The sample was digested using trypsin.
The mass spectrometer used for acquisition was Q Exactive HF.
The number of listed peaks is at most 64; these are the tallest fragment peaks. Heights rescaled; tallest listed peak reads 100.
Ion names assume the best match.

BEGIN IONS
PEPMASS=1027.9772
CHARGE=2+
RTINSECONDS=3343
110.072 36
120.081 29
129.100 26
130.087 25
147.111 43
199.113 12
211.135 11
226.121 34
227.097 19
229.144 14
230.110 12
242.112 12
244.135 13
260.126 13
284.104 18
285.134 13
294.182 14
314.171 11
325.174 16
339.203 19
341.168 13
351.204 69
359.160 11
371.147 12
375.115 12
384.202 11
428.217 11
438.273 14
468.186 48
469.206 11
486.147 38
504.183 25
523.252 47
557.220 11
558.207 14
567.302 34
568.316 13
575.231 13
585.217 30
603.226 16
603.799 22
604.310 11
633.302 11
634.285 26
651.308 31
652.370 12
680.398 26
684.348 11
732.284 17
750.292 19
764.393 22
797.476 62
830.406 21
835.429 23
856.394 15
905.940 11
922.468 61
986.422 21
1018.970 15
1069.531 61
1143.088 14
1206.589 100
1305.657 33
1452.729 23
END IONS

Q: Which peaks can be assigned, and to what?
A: 147.111 = y1 +K; 294.182 = y2 +F; 351.204 = y3 +G; 523.252 = y5 +GD; 651.308 = y6 +Q; 764.393 = y7 +I; 835.429 = y8 +A; 922.468 = y9 +S; 1069.531 = y10 +F; 1206.589 = y11 +H; 603.799 = y11²⁺; 1305.657 = y12 +V; 1452.729 = y13 +F; 905.940 = y17²⁺; 603.226 = b6; 750.292 = b7 +F; 986.422 = b9 +VH; 130.087 = y1-NH3; 633.302 = y6-H2O; 634.285 = y6-NH3; 486.147 = b5-H2O; 585.217 = b6-H2O; 732.284 = b7-H2O; 575.231 = a6; 1018.970 = precursor-H2O²⁺; 285.134 = int(HF); 375.115 = int(DGSD); 384.202 = int(FVH); 110.072 = imm(H); 120.081 = imm(F)

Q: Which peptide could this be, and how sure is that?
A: EDGSDVFVHFSAIQGDGFK
Match confidence: very high

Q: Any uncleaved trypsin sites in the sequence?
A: The peptide contains none.